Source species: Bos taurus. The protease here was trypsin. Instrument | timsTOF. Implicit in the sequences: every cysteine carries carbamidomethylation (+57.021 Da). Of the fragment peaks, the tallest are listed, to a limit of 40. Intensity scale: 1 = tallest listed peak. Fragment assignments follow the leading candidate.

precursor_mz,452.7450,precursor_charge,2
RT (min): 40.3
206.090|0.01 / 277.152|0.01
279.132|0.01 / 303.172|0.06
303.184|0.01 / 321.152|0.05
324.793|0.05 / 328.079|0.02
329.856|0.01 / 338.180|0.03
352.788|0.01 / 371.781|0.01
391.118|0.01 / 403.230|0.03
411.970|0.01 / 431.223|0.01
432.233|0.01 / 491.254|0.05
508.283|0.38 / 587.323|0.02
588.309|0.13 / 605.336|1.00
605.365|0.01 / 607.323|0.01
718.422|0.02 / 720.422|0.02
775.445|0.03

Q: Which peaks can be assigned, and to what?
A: 338.180 is y2 +YR, 508.283 is y4 +GL, 605.336 is y5 +P, 303.172 is y5++, 718.422 is y6 +L, 775.445 is y7 +G, 321.152 is y2-NH3, 491.254 is y4-NH3, 588.309 is y5-NH3, 277.152 is internal-LY, 431.223 is internal-PGLY

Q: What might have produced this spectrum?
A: EGLPGLYR - 99%

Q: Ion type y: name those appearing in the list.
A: y2, y4, y5, y6 and y7.

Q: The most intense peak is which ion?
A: You are looking at y5 at m/z 605.336, which corresponds to the last 5 residues (PGLYR), charge 1+.

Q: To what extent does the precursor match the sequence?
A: The error is -6.6 ppm relative to the theoretical m/z of 452.7480.

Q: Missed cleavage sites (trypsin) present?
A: Missed sites: 0.